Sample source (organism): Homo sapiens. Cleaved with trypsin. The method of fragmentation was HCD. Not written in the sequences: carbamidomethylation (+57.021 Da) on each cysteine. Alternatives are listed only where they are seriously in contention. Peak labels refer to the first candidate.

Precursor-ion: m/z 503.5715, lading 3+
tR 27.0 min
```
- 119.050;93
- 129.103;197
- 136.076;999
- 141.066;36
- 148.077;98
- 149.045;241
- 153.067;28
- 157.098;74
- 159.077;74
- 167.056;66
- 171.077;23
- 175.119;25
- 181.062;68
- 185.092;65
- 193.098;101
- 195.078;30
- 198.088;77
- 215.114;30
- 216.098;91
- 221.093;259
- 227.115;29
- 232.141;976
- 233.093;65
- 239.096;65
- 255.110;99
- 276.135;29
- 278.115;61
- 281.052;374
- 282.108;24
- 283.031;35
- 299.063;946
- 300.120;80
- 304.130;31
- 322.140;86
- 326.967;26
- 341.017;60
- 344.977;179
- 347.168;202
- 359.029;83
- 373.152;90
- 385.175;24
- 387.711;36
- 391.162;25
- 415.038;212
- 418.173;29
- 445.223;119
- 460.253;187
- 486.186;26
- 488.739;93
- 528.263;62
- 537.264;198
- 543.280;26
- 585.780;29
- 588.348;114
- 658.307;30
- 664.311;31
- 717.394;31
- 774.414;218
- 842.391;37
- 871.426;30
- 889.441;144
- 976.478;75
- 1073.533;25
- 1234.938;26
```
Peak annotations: 175.119 = y1 +R | 232.141 = y2 +G | 347.168 = y3 +D | 460.253 = y4 +L | 588.348 = y5 +K | 717.394 = y6 +E | 774.414 = y7 +G | 387.711 = y7 2+ | 889.441 = y8 +N[+0.9840] | 445.223 = y8 2+ | 976.478 = y9 +S | 488.739 = y9 2+ | 1073.533 = y10 +P | 537.264 = y10 2+ | 221.093 = b2 +YG | 322.140 = b3 +T | 215.114 = y2-NH3 | 871.426 = y8-H2O | 528.263 = y10-H2O 2+ | 585.780 = y11-NH3 2+ | 664.311 = y13-H2O 2+ | 304.130 = b3-H2O | 418.173 = b4-H2O | 193.098 = a2 | 141.066 = internal GT-H2O | 157.098 = internal PS-CO | 159.077 = internal GT | 185.092 = internal PS | 198.088 = internal TN-H2O | 216.098 = internal TN | 282.108 = internal PSN[+0.9840]-H2O | 300.120 = internal PSN[+0.9840] | 486.186 = internal PSN[+0.9840]GE | 136.076 = imm. Y
Top candidate: YGTNPSN[+0.9840]GEKLDGR
Conf.: confident
Calculated monoisotopic mass: 1507.6903 Da
Share of listed intensity explained: 58%
Backbone bonds with an ion: 12 of 13
Protein match: RING-type E3 ubiquitin-protein ligase PPIL2 (PPIL2, Q13356)
Species: Homo sapiens
Measured neutral mass: 1507.693 Da